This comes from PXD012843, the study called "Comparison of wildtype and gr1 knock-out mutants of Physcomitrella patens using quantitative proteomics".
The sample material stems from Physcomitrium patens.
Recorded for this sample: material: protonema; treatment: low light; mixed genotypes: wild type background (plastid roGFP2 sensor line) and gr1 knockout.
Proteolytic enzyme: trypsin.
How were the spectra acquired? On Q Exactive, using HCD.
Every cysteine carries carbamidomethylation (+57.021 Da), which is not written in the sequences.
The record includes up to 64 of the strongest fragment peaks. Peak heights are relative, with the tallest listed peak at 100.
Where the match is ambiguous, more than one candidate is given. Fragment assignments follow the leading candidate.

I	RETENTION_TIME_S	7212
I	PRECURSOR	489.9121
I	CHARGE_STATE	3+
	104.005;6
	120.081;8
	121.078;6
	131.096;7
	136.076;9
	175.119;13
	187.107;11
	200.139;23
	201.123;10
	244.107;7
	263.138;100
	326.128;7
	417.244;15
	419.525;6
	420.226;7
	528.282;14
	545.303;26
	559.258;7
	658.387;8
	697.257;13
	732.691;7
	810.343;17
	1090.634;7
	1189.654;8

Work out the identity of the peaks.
{"y(1)": 175.119, "y(3)": 417.244, "y(4)": 545.303, "y(5)": 658.387, "b(5)": 697.257, "b(6)": 810.343, "y(4)-NH3": 528.282}

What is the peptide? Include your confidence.
WHEDELIQIER, 0.99

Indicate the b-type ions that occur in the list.
b5 and b6.

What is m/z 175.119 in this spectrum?
m/z: 175.119 | Ion: y(1) | Description: the last residue (R), charge 1+

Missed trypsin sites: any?
None.